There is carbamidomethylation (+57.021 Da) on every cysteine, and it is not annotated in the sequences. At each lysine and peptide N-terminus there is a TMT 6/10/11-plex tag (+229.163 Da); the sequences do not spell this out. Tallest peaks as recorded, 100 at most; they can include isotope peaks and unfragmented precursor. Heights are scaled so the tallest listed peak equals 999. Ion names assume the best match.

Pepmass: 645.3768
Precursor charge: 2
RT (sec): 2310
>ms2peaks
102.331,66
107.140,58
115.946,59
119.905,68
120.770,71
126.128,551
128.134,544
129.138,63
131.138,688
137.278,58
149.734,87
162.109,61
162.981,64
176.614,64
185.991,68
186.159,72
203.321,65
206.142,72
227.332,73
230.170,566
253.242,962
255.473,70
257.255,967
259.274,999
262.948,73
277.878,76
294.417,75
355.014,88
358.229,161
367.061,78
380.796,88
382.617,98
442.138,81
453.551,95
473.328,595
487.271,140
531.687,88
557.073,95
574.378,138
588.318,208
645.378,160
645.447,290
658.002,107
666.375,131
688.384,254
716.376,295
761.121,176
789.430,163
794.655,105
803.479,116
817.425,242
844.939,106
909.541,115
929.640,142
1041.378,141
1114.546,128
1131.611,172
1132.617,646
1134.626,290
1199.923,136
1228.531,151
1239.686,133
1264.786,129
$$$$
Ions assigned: 473.328 y2 +PK, 574.378 y3 +T, 803.479 y5 +TQ, 358.229 b1 +Q, 487.271 b2 +E, 588.318 b3 +T, 716.376 b4 +Q, 817.425 b5 +T, 688.384 a4, 789.430 a5, 645.378 parent^2, 230.170 intact tag, 126.128 tag reporter, 128.134 tag reporter, 129.138 tag reporter, 131.138 tag reporter
Candidate: QETQTPK
Conf.: 98%
Mods: only the fixed ones
Error: -0.2 ppm
Explained intensity: 38%
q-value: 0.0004
Neutral mass: 1288.739 Da

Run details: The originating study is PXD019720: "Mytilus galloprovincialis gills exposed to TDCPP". Sample organism: Mytilus galloprovincialis. Experimental condition: run type: fraction series; material: gills; mixed conditions: control, solvent control (acetone) and TDCPP 10 µg/L at 7 and 28 days; extract: high pH reversed-phase peptide fraction; fraction: fraction 3. The peptides come from proteins digested with trypsin. The instrument in this experiment was LTQ Orbitrap Elite.